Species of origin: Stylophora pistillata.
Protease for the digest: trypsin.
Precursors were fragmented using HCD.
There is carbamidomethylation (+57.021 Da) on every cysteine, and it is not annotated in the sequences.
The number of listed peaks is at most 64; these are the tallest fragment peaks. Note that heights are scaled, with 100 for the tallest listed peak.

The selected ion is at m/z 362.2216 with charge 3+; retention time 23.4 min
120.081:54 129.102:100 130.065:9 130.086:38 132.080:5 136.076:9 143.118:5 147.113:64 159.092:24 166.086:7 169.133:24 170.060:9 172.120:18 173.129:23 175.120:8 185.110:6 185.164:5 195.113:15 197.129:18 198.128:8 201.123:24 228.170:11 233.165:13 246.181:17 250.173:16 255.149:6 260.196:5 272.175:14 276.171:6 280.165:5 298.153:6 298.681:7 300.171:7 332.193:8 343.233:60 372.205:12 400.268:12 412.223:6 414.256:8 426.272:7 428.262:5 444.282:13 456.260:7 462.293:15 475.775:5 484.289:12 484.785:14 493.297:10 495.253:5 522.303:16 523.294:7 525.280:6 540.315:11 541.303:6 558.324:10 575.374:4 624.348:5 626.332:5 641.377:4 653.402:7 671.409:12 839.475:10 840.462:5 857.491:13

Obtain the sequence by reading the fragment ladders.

At charge 3+, a precursor m/z of 362.2216 gives a neutral mass of 1083.643 Da.

y series | from C-terminus | start H2O + H+ (19.018):
y1 147.113: +128.095 = K
y2 246.181: +99.068 = V
y3 343.233: +97.052 = P
y4 444.282: +101.049 = T
y5 558.324: +114.042 = N
y6 671.409: +113.085 = L/I
y7 857.491: +186.082 = W
From the end of the y ladder to the whole peptide (MH+): 227.16 = a gap (could be K + V, in either order)

Starting from a proton (1.007), the b series reads from the N-terminus:
b2 228.170: +227.163 = a gap (could be K + V, in either order)
b 641.377: +413.207 = unidentified residues
b 839.475: +198.098 = a gap (could be P + T, in either order)
Mass difference, last b ion to MH+ minus H2O: 227.16 = a gap (could be K + V, in either order)

Result: [227.163 Da]WLNTPVK, incomplete where a mass is shown. Each L may be isoleucine.

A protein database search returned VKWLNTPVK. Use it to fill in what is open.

227.163 = VK (calculated 227.163)
The peptide's calculated mass is 1083.644 Da.

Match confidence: 99%
Annotation: 129.102 (y1-H2O), 147.113 (y1), 343.233 (y3), 130.086 (y1-NH3), 159.092 (immonium W), 169.133 (int(PV-CO)), 172.120 (y3++), 197.129 (int(PV)), 246.181 (y2), 484.785 (y8-NH3++), 272.175 (int(WL-CO)), 857.491 (y7), 444.282 (y4), 484.289 (y8-H2O++), 671.409 (y6), 228.170 (b2), 540.315 (y5-H2O), 493.297 (y8++), 839.475 (b7), 558.324 (y5), 300.171 (int(WL)), 426.272 (y4-H2O), 653.402 (y6-H2O), 541.303 (y5-NH3), 624.348 (b5-NH3), 840.462 (y7-NH3), 428.262 (int(KWL)), 641.377 (b5)